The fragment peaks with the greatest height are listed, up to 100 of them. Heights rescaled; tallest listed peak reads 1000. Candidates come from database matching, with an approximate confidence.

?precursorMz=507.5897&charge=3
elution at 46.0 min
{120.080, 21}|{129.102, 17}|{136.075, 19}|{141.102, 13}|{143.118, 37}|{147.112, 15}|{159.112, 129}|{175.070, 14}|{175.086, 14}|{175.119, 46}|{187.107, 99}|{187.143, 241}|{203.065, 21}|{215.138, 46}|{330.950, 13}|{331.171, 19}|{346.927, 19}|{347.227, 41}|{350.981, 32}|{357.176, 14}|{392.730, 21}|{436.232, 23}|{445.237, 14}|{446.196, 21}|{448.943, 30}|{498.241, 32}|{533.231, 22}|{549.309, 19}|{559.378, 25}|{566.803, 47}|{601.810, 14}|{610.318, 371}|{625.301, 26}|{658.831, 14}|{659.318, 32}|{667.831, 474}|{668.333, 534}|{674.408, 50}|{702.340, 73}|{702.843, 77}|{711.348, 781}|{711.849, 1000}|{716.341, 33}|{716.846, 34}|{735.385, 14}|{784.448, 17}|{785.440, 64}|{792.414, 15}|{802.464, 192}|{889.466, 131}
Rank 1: VSDSSRPGWLNFR
P(correct): 99%
Mods: none; Formula: C67H101N21O20; Monoisotopic mass: 1519.7532 Da; Matched intensity: 79%; Bonds covered: 10 of 12; Organism: Homo sapiens; Observed mass: 1519.747 Da
Explained peaks: imm(F) at 120.080, a2 at 159.112, SS internal at 175.070, y1 at 175.119, b2 at 187.107, SD internal at 203.065, SSR internal at 331.171, y3 at 436.232, y7^2 at 445.237, DSSR internal at 446.196, y4 at 549.309, y9^2 at 566.803, y10-17^2 at 601.810, y10^2 at 610.318, y11-18^2 at 658.831, y11-17^2 at 659.318, y11^2 at 667.831, y11^2 iso1 at 668.333, y12-18^2 at 702.340, y12-18^2 iso1 at 702.843, y12^2 at 711.348, y12^2 iso1 at 711.849, y5 at 735.385, y6 at 792.414, y7 at 889.466

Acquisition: Organism of origin: Homo sapiens. These are HCD spectra.